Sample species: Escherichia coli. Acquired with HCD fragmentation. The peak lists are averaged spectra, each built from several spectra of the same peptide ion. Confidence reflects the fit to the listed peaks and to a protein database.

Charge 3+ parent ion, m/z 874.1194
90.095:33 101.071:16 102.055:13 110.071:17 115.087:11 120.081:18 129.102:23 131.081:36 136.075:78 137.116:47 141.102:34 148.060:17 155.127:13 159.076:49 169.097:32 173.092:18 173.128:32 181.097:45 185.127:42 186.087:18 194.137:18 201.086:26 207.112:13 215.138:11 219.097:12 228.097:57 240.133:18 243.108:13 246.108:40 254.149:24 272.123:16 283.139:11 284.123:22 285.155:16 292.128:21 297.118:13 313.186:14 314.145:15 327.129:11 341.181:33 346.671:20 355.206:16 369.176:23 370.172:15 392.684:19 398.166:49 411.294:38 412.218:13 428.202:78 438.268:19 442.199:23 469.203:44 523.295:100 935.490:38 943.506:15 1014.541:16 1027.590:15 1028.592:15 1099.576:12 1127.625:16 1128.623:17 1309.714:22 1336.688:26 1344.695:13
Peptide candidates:
1) SASLAYQNAVTAVSEGK(+8)PDSIPAAEK(+8) (prob. 90%)
Modified residues: a heavy SILAC label on K17 and a heavy SILAC label on K26; Elemental formula: C100[13C]12H182N26[15N]4O41; Monoisotopic mass: 2619.3363 Da; Bonds covered: 8 of 25; From protein: Ancillary SecYEG translocon subunit (yfgM, P76576); Residues: 52-77; Organism: Escherichia coli
Ion assignments: Imm-Q = 101.071, Imm-E = 102.055, a2 = 131.081, Imm-Y = 136.075, y1-H2O = 137.116, y1 = 155.127, b2 = 159.076, b3-H2O = 228.097, int PAA = 240.133, b3 = 246.108, int AAE = 272.123, int NAV = 285.155, int QNA = 314.145, b4-H2O = 341.181, y3 = 355.206, int PAAE = 369.176, b5-H2O = 412.218, y5 = 523.295, y9 = 935.490, y11 = 1128.623, y13 = 1344.695